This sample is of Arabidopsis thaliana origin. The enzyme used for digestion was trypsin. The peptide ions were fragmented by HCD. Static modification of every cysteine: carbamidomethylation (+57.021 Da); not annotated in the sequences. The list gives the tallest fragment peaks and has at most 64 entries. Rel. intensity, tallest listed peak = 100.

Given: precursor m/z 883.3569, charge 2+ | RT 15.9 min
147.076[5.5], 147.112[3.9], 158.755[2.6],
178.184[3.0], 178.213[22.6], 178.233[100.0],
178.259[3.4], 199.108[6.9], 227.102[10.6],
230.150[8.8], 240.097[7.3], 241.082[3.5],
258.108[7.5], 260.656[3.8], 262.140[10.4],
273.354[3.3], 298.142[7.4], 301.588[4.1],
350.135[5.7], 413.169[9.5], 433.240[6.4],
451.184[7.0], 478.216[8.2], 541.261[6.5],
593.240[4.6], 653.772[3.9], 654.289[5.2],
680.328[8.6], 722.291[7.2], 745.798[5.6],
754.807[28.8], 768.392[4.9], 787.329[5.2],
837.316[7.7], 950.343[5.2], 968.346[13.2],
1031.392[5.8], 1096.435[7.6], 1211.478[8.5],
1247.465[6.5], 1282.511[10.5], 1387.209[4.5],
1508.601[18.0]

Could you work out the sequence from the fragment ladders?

The precursor has m/z 883.3569 and charge 2+, which gives a neutral mass of 1764.699 Da.

Here is the y series, read from the C-terminus and starting from water plus a proton (19.018):
y1 147.112: +128.094 = K
y2 262.140: +115.028 = D
y4 478.216: +216.076 = a gap that may be D + T, or E + S (this step gives no order)
y5 593.240: +115.024 = D
y6 722.291: +129.051 = E
y7 837.316: +115.025 = D
y8 968.346: +131.030 = M
y9 1096.435: +128.089 = K
y10 1211.478: +115.043 = D
y11 1282.511: +71.033 = A
y13 1508.601: +226.090 = a gap that may be E + P (this step gives no order)
From the final y ion to the full peptide (MH+): 257.11 = a gap that may be A + W, or E + Q (this step gives no order)

Sequence with mass gaps: <gap 257.11><gap 226.090>ADKMDED<gap 216.076>DK.

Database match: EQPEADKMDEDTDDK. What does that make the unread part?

The gap of 257.11 is EQ, calculated 257.101.
The gap of 226.090 is PE, calculated 226.095.
The gap of 216.076 is TD, calculated 216.075.
The peptide's calculated mass is 1764.700 Da.

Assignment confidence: firm, 99%
Ion assignments: 754.807 (y13++); 1508.601 (y13); 968.346 (y8); 1282.511 (y11); 262.140 (y2); 413.169 (int(PEAD)); 1211.478 (y10); 478.216 (y4); 837.316 (y7); 1096.435 (y9); 258.108 (b2); 298.142 (int(PEA)); 240.097 (b2-H2O); 722.291 (y6); 541.261 (int(PEADK)); 745.798 (y13-H2O++); 950.343 (y8-H2O); 593.240 (y5); 147.112 (y1); 241.082 (b2-NH3)